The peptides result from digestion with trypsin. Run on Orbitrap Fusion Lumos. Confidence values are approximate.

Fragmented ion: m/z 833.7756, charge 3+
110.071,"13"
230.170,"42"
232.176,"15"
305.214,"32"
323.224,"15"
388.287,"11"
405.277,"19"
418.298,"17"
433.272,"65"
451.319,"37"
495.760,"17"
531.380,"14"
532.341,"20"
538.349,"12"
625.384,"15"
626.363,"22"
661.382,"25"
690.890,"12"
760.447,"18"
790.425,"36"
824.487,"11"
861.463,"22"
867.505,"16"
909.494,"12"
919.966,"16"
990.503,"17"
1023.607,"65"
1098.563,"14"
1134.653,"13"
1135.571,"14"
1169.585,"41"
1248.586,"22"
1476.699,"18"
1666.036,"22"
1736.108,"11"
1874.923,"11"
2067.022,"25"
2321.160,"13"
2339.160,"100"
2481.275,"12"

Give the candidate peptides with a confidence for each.
[+304.2071]-QVEEAEEEIDRLESSK[+304.2071]
ID confidence: very high

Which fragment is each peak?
{"451.319": "y1", "538.349": "y2", "625.384": "y3", "867.505": "y5", "1023.607": "y6", "626.363": "y8++", "690.890": "y9++", "919.966": "y13++", "2067.022": "y15", "433.272": "b1", "532.341": "b2", "661.382": "b3", "790.425": "b4", "861.463": "b5", "990.503": "b6", "1248.586": "b8", "1476.699": "b10", "1874.923": "b13", "405.277": "a1", "305.214": "tag ion"}

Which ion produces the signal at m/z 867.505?
The peak at m/z 867.505 is the ion y5, which here means the last 5 residues (LESSK), charge 1+.

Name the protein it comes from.
Cingulin-like protein 1 (Cgnl1, Q6AW69), residues 1210 to 1225.